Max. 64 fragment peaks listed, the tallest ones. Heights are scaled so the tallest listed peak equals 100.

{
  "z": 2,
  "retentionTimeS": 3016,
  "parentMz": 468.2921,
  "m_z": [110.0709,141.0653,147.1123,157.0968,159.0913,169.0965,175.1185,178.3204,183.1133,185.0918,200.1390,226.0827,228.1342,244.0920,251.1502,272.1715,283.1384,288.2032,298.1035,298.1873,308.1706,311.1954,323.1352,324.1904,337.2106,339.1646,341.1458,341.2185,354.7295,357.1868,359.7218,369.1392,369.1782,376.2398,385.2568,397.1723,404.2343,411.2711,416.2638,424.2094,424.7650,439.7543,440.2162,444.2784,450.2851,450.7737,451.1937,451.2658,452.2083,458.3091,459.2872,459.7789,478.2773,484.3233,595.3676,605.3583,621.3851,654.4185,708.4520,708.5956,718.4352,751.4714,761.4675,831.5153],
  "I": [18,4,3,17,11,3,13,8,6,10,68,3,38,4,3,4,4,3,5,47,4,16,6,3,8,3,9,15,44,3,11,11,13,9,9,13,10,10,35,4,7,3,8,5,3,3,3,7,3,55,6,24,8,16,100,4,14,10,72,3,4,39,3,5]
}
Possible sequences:
- NLLHGLIR, 99%
PTMs: none; Calculated monoisotopic mass: 934.5712 Da; Mass error: -1.7 ppm; Explained intensity: 59%; Bond coverage: 6 of 7; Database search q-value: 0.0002; Precursor neutral mass: 934.570 Da
Assignments: 110.0709: imm. H; 175.1185: y1; 200.1390: a2; 228.1342: b2; 251.1502: int(LH); 288.2032: y2; 298.1873: y5 2+; 308.1706: int(LHG); 324.1904: b3-NH3; 341.2185: b3; 354.7295: y6 2+; 411.2711: y7 2+; 450.2851: a4; 458.3091: y4; 459.2872: p-H2O 2+; 459.7789: p-NH3 2+; 478.2773: b4; 595.3676: y5; 708.4520: y6; 761.4675: b7

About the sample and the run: Species in the dataset: Yarrowia lipolytica and Rhodotorula toruloides. Sample details: strain: IFO0880; material: cells; method: label-free data-dependent acquisition, Orbitrap Fusion Lumos. Digest: trypsin. Ions fragmented via HCD.